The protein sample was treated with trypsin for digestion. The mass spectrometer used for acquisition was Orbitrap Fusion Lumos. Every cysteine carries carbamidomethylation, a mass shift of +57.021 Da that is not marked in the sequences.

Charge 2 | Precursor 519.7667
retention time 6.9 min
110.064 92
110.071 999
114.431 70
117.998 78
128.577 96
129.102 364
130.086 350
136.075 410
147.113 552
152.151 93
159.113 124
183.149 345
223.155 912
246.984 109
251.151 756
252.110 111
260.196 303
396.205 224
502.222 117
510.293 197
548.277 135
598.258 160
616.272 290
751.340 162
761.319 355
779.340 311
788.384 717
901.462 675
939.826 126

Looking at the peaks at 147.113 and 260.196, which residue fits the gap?
Gap: 113.083 | Match: leucine or isoleucine (L/I) | Residue mass: 113.084

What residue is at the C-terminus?
K (lysine).

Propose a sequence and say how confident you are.
- HLYDSYIK [99%]

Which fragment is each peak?
- 110.071: immonium H
- 129.102: y(1)-18
- 130.086: y(1)-17
- 136.075: immonium Y
- 147.113: y(1)
- 223.155: a(2)
- 251.151: b(2)
- 260.196: y(2)
- 396.205: b(3)-18
- 510.293: y(4)
- 598.258: b(5)-18
- 616.272: b(5)
- 751.340: a(6)
- 761.319: b(6)-18
- 779.340: b(6)
- 788.384: y(6)
- 901.462: y(7)

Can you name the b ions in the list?
b2, b5 and b6.

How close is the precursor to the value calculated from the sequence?
Expected m/z 519.7664; deviation +0.6 ppm.